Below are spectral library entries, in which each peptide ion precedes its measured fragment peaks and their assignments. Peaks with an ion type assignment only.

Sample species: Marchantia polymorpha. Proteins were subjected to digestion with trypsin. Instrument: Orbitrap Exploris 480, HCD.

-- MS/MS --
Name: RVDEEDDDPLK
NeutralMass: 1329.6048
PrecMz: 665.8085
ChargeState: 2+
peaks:
129.102; 155 "y1-H2O" / 130.086; 139 "y1-NH3" / 147.113; 290 "y1" / 183.149; 92 "internal-PL-CO" /
211.143; 70 "internal-PL" / 213.086; 14 "internal-DP" / 231.061; 20 "internal-DD" / 256.177; 16 "b2" /
260.197; 79 "y2" / 357.249; 439 "y3" / 371.203; 91 "b3" / 472.276; 55 "y4" /
500.246; 36 "b4" / 536.213; 24 "b9 2+" / 587.302; 33 "y5" / 612.264; 16 "b5-NH3" /
629.288; 55 "b5" / 657.295; 31 "prec-NH3 2+" / 744.314; 133 "b6" / 842.318; 23 "b7-NH3" /
859.341; 189 "b7" / 956.360; 47 "b8-H2O" / 957.339; 78 "b8-NH3" / 974.368; 1000 "b8" /
1071.426; 31 "b9" / 1156.510; 81 "a10" / 1184.505; 85 "b10"
Assignment confidence: very strong

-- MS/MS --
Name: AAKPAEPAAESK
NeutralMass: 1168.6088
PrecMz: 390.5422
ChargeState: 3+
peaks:
129.102; 1000 "y1-H2O" / 130.086; 292 "y1-NH3" / 141.102; 251 "internal-PA-CO" / 143.082; 186 "b2" /
147.113; 325 "y1" / 169.097; 470 "internal-PA" / 199.107; 134 "internal-EP-CO" / 227.102; 201 "internal-EP" /
234.144; 549 "y2" / 240.134; 250 "internal-PAA" / 271.176; 158 "b3" / 298.140; 369 "internal-PAE" /
301.661; 181 "y6 2+" / 345.176; 231 "y3-H2O" / 369.176; 248 "internal-AEPA" / 426.234; 235 "internal-KPAE" /
434.224; 475 "y4" / 439.265; 240 "b5" / 505.261; 380 "y5" / 550.299; 116 "b6-H2O" /
568.307; 416 "b6" / 602.313; 478 "y6" / 899.447; 142 "y9"
Assignment confidence: very strong

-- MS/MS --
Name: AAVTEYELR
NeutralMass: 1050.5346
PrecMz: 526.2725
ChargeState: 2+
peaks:
136.075; 425 "immonium Y" / 143.081; 301 "b2" / 175.119; 237 "y1" / 288.202; 204 "y2" /
580.307; 332 "y4" / 709.351; 317 "y5" / 810.397; 1000 "y6" / 909.466; 256 "y7"
Assignment confidence: very strong

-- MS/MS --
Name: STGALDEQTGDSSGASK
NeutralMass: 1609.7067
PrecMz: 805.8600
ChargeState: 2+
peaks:
129.066; 81 "internal-GA" / 129.102; 378 "y1-H2O" / 130.086; 359 "y1-NH3" / 147.113; 554 "y1" /
161.092; 186 "a2" / 171.076; 287 "b2-H2O" / 189.087; 217 "b2" / 212.102; 486 "internal-QT-H2O" /
216.097; 104 "internal-SGA" / 228.098; 649 "b3-H2O" / 229.117; 90 "internal-LD" / 230.113; 180 "internal-QT" /
234.144; 262 "y2" / 242.150; 80 "internal-GAL" / 245.077; 91 "internal-DE" / 246.108; 496 "b3" /
289.150; 296 "a4" / 299.134; 188 "b4-H2O" / 305.181; 102 "y3" / 317.145; 663 "b4" /
357.176; 87 "internal-GALD" / 362.202; 230 "y4" / 373.136; 102 "internal-DEQ" / 402.235; 122 "a5" /
412.218; 76 "b5-H2O" / 430.230; 99 "b5" / 449.235; 216 "y5" / 536.266; 415 "y6" /
651.293; 124 "y7" / 708.314; 676 "y8" / 809.362; 824 "y9" / 919.406; 133 "y10-H2O" /
920.394; 352 "y10-NH3" / 937.422; 356 "y10" / 1048.456; 230 "y11-H2O" / 1066.462; 521 "y11" /
1163.480; 172 "y12-H2O" / 1181.489; 1000 "y12" / 1294.571; 511 "y13" / 1365.622; 83 "y14" /
1422.633; 158 "y15"
Assignment confidence: very strong

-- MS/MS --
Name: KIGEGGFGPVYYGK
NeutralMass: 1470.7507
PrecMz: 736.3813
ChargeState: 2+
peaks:
129.102; 1000 "y1-H2O" / 130.086; 109 "y1-NH3" / 136.075; 414 "immonium Y" / 147.113; 224 "y1" /
186.123; 153 "y2-H2O" / 204.134; 549 "y2" / 367.197; 280 "y3" / 530.260; 157 "y4" /
542.291; 64 "b6" / 726.380; 84 "y6" / 746.380; 87 "b8" / 783.400; 104 "y7" /
914.508; 62 "a10" / 942.506; 189 "b10" / 1044.504; 122 "y10" / 1077.577; 84 "a11" /
1105.566; 157 "b11" / 1230.579; 247 "y12" / 1343.665; 87 "y13"
Assignment confidence: very strong

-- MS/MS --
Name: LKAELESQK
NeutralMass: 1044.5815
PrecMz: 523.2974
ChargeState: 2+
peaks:
129.102; 1000 "y1-H2O" / 130.086; 33 "y1-NH3" / 147.113; 58 "y1" / 201.087; 27 "internal-AE" /
216.097; 22 "internal-SQ" / 225.159; 25 "b2-NH3" / 242.186; 68 "b2" / 243.133; 24 "internal-EL" /
257.160; 23 "y2-H2O" / 258.144; 36 "y2-NH3" / 275.171; 29 "y2" / 313.223; 26 "b3" /
314.171; 25 "internal-AEL" / 345.175; 11 "y3-NH3" / 362.203; 119 "y3" / 443.212; 24 "internal-AELE" /
458.243; 47 "y8-NH3 2+" / 466.755; 155 "y8 2+" / 473.234; 21 "y4-H2O" / 491.245; 52 "y4" /
604.329; 87 "y5" / 715.354; 19 "y6-H2O" / 733.371; 96 "y6" / 786.397; 30 "y7-H2O" /
787.386; 29 "y7-NH3" / 804.408; 520 "y7" / 932.503; 47 "y8"
Assignment confidence: very strong